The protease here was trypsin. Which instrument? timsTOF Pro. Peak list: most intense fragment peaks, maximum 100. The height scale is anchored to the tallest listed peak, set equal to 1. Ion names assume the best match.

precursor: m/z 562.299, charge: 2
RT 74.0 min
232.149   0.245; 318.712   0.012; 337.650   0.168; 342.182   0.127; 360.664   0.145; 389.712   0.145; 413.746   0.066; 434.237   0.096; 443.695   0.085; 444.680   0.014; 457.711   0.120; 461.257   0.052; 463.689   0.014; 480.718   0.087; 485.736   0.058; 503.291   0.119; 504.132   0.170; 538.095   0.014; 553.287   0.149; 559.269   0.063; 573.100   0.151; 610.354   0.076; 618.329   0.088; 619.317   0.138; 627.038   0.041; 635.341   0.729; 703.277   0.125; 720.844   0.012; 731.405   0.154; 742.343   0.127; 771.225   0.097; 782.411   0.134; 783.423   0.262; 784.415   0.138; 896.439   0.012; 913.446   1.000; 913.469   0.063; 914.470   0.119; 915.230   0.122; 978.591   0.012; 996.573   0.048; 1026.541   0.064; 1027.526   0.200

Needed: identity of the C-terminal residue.
Arginine [R].

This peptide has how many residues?
Residues: 9.

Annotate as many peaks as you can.
b3: 342.182
y3-NH3: 434.237
p-H2O++: 553.287
y5-NH3: 618.329
y5: 635.341
y6: 782.411
y7-NH3: 896.439
y7: 913.469
y8: 1026.541

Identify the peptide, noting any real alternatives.
PIMFPSLYR
Reliability: confident

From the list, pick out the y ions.
y5, y6, y7 and y8.

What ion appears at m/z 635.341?
Assignment for m/z 635.341: y5, i.e. the last 5 residues (PSLYR), charge 1+.

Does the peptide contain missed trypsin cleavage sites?
No missed cleavages.

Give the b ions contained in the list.
b3.